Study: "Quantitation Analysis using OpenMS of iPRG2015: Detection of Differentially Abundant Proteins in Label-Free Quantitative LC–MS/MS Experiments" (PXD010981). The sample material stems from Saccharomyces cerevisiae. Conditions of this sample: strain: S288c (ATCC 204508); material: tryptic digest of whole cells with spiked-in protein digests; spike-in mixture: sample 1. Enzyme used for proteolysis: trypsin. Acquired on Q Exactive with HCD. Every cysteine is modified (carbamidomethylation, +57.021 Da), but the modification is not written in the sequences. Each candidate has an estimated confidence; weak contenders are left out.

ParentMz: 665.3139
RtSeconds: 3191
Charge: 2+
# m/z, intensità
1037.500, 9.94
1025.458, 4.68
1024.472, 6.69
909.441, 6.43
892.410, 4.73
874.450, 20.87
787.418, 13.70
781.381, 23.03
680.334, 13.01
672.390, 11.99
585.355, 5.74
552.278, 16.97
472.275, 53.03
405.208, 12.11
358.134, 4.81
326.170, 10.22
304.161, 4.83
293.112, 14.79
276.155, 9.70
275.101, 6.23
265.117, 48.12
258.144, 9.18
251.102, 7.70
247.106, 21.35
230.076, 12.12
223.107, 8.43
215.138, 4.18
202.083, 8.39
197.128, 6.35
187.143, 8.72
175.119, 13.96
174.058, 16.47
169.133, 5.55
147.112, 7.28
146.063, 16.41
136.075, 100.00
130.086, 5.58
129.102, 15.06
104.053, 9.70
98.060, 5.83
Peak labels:
- 147.11: y1
- 276.16: y2
- 472.28: y4
- 585.36: y5
- 672.39: y6
- 787.42: y7
- 874.45: y8
- 293.11: b2
- 129.10: y1-18
- 130.09: y1-17
- 258.14: y2-18
- 275.10: b2-18
- 265.12: a2
- 169.13: PV-28 internal
- 197.13: PV internal
- 223.11: YS-28 internal
- 251.10: YS internal
- 326.17: PVE internal
- 136.08: imm(Y)
Peptide matches: {"EYYSN(+0.98)SLPVEK": "99%"}
PTMs: deamidation on N5
Chemical formula: C60H88N12O22
Mass error: -0.3 ppm
Intensity explained: 62%
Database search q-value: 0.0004
Protein match: Ribonucleoside-diphosphate reductase small chain 2 (RNR4, P49723)
Measured neutral mass: 1328.613 Da